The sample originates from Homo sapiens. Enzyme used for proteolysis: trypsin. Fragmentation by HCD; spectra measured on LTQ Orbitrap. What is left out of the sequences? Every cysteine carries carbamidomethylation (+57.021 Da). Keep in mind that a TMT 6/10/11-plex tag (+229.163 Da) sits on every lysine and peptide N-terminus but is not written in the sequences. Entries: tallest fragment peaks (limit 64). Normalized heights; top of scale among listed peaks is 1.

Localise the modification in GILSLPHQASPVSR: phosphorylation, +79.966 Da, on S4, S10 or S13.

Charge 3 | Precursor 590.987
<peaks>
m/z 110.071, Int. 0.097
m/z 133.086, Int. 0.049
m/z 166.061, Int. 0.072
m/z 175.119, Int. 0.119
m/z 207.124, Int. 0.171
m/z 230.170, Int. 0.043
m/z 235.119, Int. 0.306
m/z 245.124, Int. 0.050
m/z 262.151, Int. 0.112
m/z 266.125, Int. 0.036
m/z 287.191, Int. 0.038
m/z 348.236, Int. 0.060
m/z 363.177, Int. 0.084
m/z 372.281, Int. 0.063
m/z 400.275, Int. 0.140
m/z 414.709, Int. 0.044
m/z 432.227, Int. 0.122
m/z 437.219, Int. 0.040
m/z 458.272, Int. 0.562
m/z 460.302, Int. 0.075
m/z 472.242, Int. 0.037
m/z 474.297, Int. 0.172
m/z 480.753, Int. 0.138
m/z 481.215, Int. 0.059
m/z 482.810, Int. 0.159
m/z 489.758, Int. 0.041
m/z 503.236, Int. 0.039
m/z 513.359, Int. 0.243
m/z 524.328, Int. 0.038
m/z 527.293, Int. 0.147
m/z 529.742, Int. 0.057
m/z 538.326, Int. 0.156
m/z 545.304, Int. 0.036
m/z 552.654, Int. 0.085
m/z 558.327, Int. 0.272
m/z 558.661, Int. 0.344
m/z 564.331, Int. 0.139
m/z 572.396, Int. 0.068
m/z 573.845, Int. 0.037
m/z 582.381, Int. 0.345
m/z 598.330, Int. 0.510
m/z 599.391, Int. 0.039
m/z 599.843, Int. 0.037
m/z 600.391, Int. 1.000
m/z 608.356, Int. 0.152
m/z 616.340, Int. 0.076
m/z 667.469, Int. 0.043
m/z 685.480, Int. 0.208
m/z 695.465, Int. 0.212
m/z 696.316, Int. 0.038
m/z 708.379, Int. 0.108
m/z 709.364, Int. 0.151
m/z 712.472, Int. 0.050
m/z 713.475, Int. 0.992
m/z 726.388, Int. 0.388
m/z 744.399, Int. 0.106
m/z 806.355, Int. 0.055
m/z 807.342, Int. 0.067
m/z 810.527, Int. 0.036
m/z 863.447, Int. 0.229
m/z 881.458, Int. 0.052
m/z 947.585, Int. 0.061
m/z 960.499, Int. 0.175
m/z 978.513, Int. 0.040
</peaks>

It is S10, and not S13, that fits y2 at 262.151 and y4 at 458.272. A fit to b7^2 at 474.297, b4 at 600.391 and b5 at 713.475 is obtained with S10 and not with S4. The site is S10, that is, GILSLPHQAS[+79.9663]PVSR.

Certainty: high
Assigned peaks: 175.119 y1 | 262.151 y2 | 458.272 y4 | 481.215 y8^2 | 529.742 y9^2 | 287.191 b1 | 400.275 b2 | 513.359 b3 | 600.391 b4 | 713.475 b5 | 810.527 b6 | 947.585 b7 | 474.297 b7^2 | 538.326 b8^2 | 573.845 b9^2 | 245.124 y2-NH3 | 527.293 y5-H3PO4 | 598.330 y6-H3PO4 | 726.388 y7-H3PO4 | 806.355 y7-H2O | 807.342 y7-NH3 | 863.447 y8-H3PO4 | 432.227 y8-H3PO4^2 | 960.499 y9-H3PO4 | 480.753 y9-H3PO4^2 | 582.381 b4-H2O | 695.465 b5-H2O | 608.356 b10-H3PO4^2 | 372.281 a2 | 572.396 a4 | 685.480 a5 | 558.327 prec-H3PO4^3 | 207.124 int(PH-CO) | 235.119 int(PH) | 266.125 int(HQ) | 363.177 int(PHQ) | 110.071 immonium H | 230.170 whole tag | 558.661 prec-H3PO4^3 M+1